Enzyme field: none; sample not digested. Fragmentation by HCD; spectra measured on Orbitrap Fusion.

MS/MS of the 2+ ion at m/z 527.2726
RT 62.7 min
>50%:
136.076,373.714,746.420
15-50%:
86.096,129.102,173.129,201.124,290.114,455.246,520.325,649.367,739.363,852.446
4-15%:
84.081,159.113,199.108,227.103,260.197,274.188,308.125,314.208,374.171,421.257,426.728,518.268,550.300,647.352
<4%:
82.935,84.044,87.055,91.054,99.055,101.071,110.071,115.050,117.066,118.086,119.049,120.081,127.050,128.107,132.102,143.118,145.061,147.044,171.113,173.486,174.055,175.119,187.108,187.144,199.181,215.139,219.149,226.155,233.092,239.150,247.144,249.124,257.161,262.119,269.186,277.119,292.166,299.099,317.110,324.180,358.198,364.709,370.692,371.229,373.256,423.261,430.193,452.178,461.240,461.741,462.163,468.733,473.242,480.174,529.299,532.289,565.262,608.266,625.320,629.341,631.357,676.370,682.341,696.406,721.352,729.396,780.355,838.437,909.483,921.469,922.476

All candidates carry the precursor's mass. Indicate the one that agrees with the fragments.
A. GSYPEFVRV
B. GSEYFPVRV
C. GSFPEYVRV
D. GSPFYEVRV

The answer is A.

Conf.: very high
Marked peaks:
* 118.09 = y1
* 274.19 = y2
* 373.26 = y3
* 520.33 = y4
* 649.37 = y5
* 746.42 = y6
* 373.71 = y6²⁺
* 909.48 = y7
* 455.25 = y7²⁺
* 145.06 = b2
* 308.13 = b3
* 780.36 = b7
* 468.73 = b8²⁺
* 257.16 = y2-NH3
* 631.36 = y5-H2O
* 729.40 = y6-NH3
* 364.71 = y6-H2O²⁺
* 127.05 = b2-H2O
* 290.11 = b3-H2O
* 117.07 = a2
* 518.27 = precursor-H2O²⁺
* 199.11 = int(PE-CO)
* 219.15 = int(FV-CO)
* 227.10 = int(PE)
* 247.14 = int(FV)
* 249.12 = int(EF-CO)
* 277.12 = int(EF)
* 374.17 = int(PEF)
* 473.24 = int(PEFV)
* 532.29 = int(EFVR)
* 629.34 = int(PEFVR)
* 84.04 = Imm-E-H2O
* 120.08 = Imm-F
* 136.08 = Imm-Y
Probably mixed in: SLIGGSDYKL/2 at m/z 526.79, with y1 132.10, b2 201.12, y2 260.20, b3 314.21, b4 371.23, y3 423.26, y5 625.32, y6 682.34, y7 739.36, y8 852.45, b9 921.47